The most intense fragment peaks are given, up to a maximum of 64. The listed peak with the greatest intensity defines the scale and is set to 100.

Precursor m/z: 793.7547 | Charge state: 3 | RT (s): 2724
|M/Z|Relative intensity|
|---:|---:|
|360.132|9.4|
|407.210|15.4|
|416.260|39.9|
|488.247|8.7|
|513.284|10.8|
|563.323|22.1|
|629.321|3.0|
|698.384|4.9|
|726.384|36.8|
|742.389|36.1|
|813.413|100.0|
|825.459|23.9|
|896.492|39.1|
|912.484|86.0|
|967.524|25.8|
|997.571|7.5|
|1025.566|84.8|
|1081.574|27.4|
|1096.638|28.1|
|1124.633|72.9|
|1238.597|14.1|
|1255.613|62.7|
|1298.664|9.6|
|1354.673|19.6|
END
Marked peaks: 563.323 -> y5; 726.384 -> y6; 825.459 -> y7; 896.492 -> y8; 967.524 -> y9; 1081.574 -> y10; 1255.613 -> y11; 1354.673 -> y12; 488.247 -> b4; 698.384 -> b6; 813.413 -> b7; 407.210 -> b7++; 912.484 -> b8; 1025.566 -> b9; 513.284 -> b9++; 1124.633 -> b10; 1298.664 -> b11; 742.389 -> b13++; 1238.597 -> y11-NH3; 997.571 -> a9; 1096.638 -> a10; 360.132 -> int C[Propionamide]NA
ID: RTETPLDVLVC[Propionamide]NAAVYFPTAK
Chance of being right: 0.90
Other contenders: none close
Mods: propionamide on C11
Calculated monoisotopic mass: 2378.2304 Da
Mass error: +5.0 ppm
Cleavages seen: 12 of 20
Measured neutral mass: 2378.242 Da

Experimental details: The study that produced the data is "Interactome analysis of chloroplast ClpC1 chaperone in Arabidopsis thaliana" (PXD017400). The sample derives from Arabidopsis thaliana. Conditions of this sample: material: rosette leaf, StrepTactin affinity eluate. Protease used: trypsin. Acquisition instrument: Q Exactive.